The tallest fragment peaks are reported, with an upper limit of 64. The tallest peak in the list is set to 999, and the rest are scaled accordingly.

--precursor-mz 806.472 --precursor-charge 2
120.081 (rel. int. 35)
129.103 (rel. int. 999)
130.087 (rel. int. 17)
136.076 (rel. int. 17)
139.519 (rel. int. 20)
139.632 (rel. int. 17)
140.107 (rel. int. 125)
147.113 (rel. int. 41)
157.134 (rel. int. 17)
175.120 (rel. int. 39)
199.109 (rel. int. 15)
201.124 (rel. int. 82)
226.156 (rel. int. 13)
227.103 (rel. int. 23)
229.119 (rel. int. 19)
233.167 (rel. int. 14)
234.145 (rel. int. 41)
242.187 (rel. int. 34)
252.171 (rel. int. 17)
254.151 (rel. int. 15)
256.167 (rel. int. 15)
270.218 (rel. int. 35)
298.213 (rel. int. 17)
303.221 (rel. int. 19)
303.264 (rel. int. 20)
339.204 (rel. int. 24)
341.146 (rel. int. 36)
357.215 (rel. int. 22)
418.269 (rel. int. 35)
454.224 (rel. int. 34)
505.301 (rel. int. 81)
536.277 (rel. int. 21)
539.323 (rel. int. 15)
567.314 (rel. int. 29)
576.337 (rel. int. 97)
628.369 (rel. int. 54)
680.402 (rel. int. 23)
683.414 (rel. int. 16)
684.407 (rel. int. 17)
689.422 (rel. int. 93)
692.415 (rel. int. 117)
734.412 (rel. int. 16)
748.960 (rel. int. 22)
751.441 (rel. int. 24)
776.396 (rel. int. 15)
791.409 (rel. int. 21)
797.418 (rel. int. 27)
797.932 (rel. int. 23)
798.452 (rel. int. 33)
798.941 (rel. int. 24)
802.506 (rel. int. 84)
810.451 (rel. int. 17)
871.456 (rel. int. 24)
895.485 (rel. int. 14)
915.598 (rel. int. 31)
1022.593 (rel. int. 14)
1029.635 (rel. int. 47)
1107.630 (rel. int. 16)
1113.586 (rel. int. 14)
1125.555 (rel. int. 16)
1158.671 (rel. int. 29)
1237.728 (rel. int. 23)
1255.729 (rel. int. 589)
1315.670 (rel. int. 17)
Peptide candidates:
1. DLKPENLLLASK(+56.03)SK	90%
Molecular formula: C72H126N18O23
Matched intensity: 77%
Bonds covered: 13 of 13
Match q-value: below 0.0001
Protein's organism: Homo sapiens
Stretches of unproven order: none
Matched peaks:
y1-18: 129.103
y1-17: 130.087
y1: 147.113
internal PE-28: 199.109
a2: 201.124
internal KP: 226.156
internal PE: 227.103
b2: 229.119
y2: 234.145
internal LK: 242.187
internal LLA: 298.213
b3-18: 339.204
internal PEN: 341.146
b3: 357.215
y3: 418.269
y4: 505.301
internal PENLL: 567.314
y5: 576.337
y11(2+): 628.369
internal PENLLL: 680.402
y12-18(2+): 683.414
y6: 689.422
y12(2+): 692.415
y13(2+): 748.960
y7: 802.506
y8: 915.598
y9: 1029.635
y10: 1158.671
y11-18: 1237.728
y11: 1255.729

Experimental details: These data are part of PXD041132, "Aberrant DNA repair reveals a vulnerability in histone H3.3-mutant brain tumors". The sample was prepared from Homo sapiens. Recorded for this sample: strain: U2OS; material: cells (histone gel bands from total extract). The enzyme used for digestion was trypsin. Precursors were fragmented using HCD; instrument: Q Exactive HF.